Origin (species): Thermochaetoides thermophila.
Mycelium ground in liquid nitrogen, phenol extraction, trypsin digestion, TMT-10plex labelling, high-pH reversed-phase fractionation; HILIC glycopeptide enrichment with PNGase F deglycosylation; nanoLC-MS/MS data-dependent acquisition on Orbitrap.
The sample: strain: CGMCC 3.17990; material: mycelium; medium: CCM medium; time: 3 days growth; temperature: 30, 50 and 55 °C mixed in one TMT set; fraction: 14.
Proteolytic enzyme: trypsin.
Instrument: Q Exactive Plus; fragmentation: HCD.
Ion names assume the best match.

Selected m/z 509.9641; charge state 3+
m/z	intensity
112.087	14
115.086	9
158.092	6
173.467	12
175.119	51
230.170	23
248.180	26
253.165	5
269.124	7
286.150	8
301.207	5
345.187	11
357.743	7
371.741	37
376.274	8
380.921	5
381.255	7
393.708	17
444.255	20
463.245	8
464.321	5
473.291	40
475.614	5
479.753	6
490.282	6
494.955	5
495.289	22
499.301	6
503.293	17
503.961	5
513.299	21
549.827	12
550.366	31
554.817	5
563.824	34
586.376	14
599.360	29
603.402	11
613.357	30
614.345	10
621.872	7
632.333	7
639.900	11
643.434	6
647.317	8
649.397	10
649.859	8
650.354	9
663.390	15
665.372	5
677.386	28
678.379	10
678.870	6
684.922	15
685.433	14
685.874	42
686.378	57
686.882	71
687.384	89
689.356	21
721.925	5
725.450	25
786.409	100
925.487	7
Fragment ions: y7 786.41 | y1 175.12 | b3 473.29 | b5 2+ 371.74 | b9 2+ 563.82 | b10 2+ 613.36 | b11 2+ 677.39 | b5-NH3 725.45 | intact tag 230.17 | y6 689.36 | b8 2+ 513.30 | y4 503.29 | y7 2+ 393.71 | b4 586.38 | immonium R-NH3 112.09 | y11 2+ 614.35 | y8-NH3 2+ 463.25 | y2-NH3 286.15 | y8-NH3 925.49 | y5 632.33 | y1-NH3 158.09 | b1 301.21 | prec-H2O 3+ 503.96 | b9-H2O 2+ 554.82
Best candidate: [+229.1629]-AATLRPGETVQR
Estimated probability: 0.99
Other contenders: nothing close
Elemental formula: C62[13C]4H115N20[15N]O20 | Theoretical neutral mass: 1526.8732 Da | Error: -1.8 ppm | Intensity explained: 45% | Backbone bonds with an ion: 10 of 11 | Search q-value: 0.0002 | Protein's organism: Chaetomium thermophilum | Order not fixed by the main ion series: A2-T3